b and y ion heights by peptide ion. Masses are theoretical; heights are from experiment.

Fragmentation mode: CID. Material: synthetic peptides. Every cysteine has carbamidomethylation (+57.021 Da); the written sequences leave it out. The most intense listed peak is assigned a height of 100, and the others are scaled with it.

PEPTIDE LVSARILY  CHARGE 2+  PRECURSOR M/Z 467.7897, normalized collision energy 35
182.081 <16.00>(y1) 213.160 <30.00>(b2) 295.165 <4.00>(y2) 300.192 <2.00>(b3) 318.197 <2.00>(y5²⁺) 361.713 <2.00>(y6²⁺) 377.253 <12.00>(b7²⁺) 527.330 <2.00>(b5)
564.350 <3.00>(y4) 635.388 <4.00>(y5) 640.414 <6.00>(b6) 722.420 <100.00>(y6) 753.498 <33.01>(b7) 821.488 <2.00>(y7)

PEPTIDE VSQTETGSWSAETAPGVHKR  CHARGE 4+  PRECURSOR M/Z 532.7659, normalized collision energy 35
187.108 <5.00>(b2) 315.166 <2.50>(b3) 347.211 <10.00>(y6²⁺) 355.865 <10.00>(y10³⁺) 382.730 <22.50>(y7²⁺) 384.876 <20.00>(y11³⁺) 416.214 <7.50>(b4) 433.254 <62.50>(y8²⁺)
440.273 <5.00>(y3) 446.902 <37.50>(y12³⁺) 475.913 <17.50>(y13³⁺) 494.920 <20.00>(y14³⁺) 497.775 <89.99>(y9²⁺) 545.257 <25.00>(b5) 576.810 <100.00>(y11²⁺) 605.299 <7.50>(y17³⁺)
646.304 <5.00>(b6) 647.985 <10.00>(y18³⁺) 669.849 <30.00>(y12²⁺) 676.996 <5.00>(y19³⁺) 693.415 <20.00>(y6) 703.326 <5.00>(b7) 713.365 <12.50>(y13²⁺) 741.876 <15.00>(y14²⁺)
790.358 <5.00>(b8) 792.400 <7.50>(y15²⁺) 865.500 <5.00>(y8) 976.437 <5.00>(b9) 977.469 <2.50>(b19²⁺)

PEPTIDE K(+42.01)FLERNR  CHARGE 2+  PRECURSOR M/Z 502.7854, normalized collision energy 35
175.119 <25.00>(y1) 280.658 <2.00>(b4²⁺) 287.656 <4.00>(y4²⁺) 289.162 <28.00>(y2) 318.181 <77.98>(b2) 344.198 <9.00>(y5²⁺) 358.708 <21.00>(b5²⁺) 415.730 <10.00>(b6²⁺)
417.733 <27.00>(y6²⁺) 431.265 <60.01>(b3) 445.263 <100.00>(y3) 560.308 <32.01>(b4) 574.306 <18.01>(y4) 687.390 <27.00>(y5) 716.409 <18.01>(b5) 830.452 <48.00>(b6)
834.458 <33.01>(y6)

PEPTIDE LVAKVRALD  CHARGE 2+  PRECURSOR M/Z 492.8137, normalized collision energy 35
213.160 <23.00>(b2) 247.129 <1.00>(y2) 284.197 <7.00>(b3) 334.234 <1.00>(b6²⁺) 351.219 <8.00>(y6²⁺) 369.753 <5.00>(b7²⁺) 386.737 <100.00>(y7²⁺) 412.292 <13.00>(b4)
426.295 <16.00>(b8²⁺) 436.272 <26.00>(y8²⁺) 474.267 <18.99>(y4) 511.360 <6.00>(b5) 573.336 <48.00>(y5) 667.461 <3.00>(b6) 701.430 <21.00>(y6) 738.498 <3.00>(b7)
772.468 <74.02>(y7) 871.536 <1.00>(y8)

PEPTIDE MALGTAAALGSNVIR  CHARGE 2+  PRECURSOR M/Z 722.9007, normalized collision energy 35
288.203 <7.00>(y2) 316.169 <2.00>(b3) 387.271 <5.00>(y3) 474.238 <3.00>(b5) 501.314 <16.00>(y4) 545.275 <8.00>(b6) 565.320 <2.00>(y12²⁺) 588.346 <31.01>(y5)
616.312 <13.00>(b7) 621.862 <15.00>(y13²⁺) 645.368 <100.00>(y6) 657.380 <6.00>(y14²⁺) 687.349 <15.00>(b8) 758.452 <34.01>(y7) 800.433 <35.01>(b9) 829.489 <29.00>(y8)
857.455 <15.00>(b10) 900.526 <29.00>(y9) 944.487 <7.00>(b11) 971.563 <15.00>(y10) 1058.530 <2.00>(b12) 1072.611 <7.00>(y11) 1129.632 <7.00>(y12) 1157.598 <11.00>(b13)
1270.682 <14.00>(b14)

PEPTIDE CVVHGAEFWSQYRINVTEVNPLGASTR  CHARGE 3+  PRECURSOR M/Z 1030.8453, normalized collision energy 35
359.175 <2.00>(b3) 434.236 <2.00>(y4) 491.257 <2.00>(y5) 496.234 <5.00>(b4) 543.745 <2.00>(b9²⁺) 553.255 <2.00>(b5) 572.801 <1.00>(y11²⁺) 587.261 <2.00>(b10²⁺)
604.341 <1.00>(y6) 622.336 <1.00>(y12²⁺) 624.292 <3.00>(b6) 701.394 <9.00>(y7) 735.899 <3.00>(y14²⁺) 753.335 <6.00>(b7) 810.872 <4.00>(b13²⁺) 813.950 <5.00>(y15²⁺)
815.437 <10.00>(y8) 867.414 <8.00>(b14²⁺) 895.481 <8.00>(y16²⁺) 900.403 <6.00>(b8) 914.505 <9.00>(y9) 924.436 <10.00>(b15²⁺) 959.511 <10.00>(y17²⁺) 973.970 <7.00>(b16²⁺)
1003.027 <21.00>(y18²⁺) 1043.548 <6.00>(y10) 1086.483 <5.00>(b9) 1089.015 <4.00>(b18²⁺) 1096.066 <10.00>(y19²⁺) 1138.549 <9.00>(b19²⁺) 1144.596 <9.00>(y11) 1169.601 <25.00>(y20²⁺)
1173.515 <5.00>(b10) 1195.571 <9.00>(b20²⁺) 1234.122 <20.00>(y21²⁺) 1243.664 <4.00>(y12) 1269.640 <22.00>(y22²⁺) 1298.151 <100.00>(y23²⁺) 1300.639 <4.00>(b22²⁺) 1301.573 <6.00>(b11)
1329.150 <2.00>(b23²⁺) 1357.707 <8.00>(y13) 1364.669 <3.00>(b24²⁺) 1366.681 <48.00>(y24²⁺) 1408.185 <4.00>(b25²⁺) 1416.215 <22.00>(y25²⁺) 1458.708 <3.00>(b26²⁺) 1465.749 <1.00>(y26²⁺)
1470.791 <3.00>(y14) 1620.738 <2.00>(b13)

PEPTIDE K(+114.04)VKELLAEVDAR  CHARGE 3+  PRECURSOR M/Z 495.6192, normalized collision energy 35
175.119 <5.00>(y1) 230.629 <3.00>(y4²⁺) 246.156 <66.02>(y2) 295.151 <4.00>(y5²⁺) 300.179 <3.00>(b4²⁺) 330.669 <32.01>(y6²⁺) 342.214 <29.00>(b2) 356.721 <14.00>(b5²⁺)
361.183 <50.00>(y3) 387.211 <13.00>(y7²⁺) 413.263 <93.02>(b6²⁺) 443.753 <7.00>(y8²⁺) 448.782 <83.01>(b7²⁺) 460.251 <97.02>(y4) 470.309 <9.00>(b3) 513.303 <60.99>(b8²⁺)
562.837 <37.01>(b9²⁺) 572.322 <10.00>(y10²⁺) 589.294 <97.02>(y5) 599.351 <4.00>(b4) 620.351 <52.98>(b10²⁺) 621.856 <4.00>(y11²⁺) 655.869 <3.00>(b11²⁺) 660.331 <100.00>(y6)
712.435 <32.01>(b5) 773.415 <6.00>(y7) 825.519 <42.99>(b6) 896.556 <17.00>(b7) 1025.599 <3.00>(b8)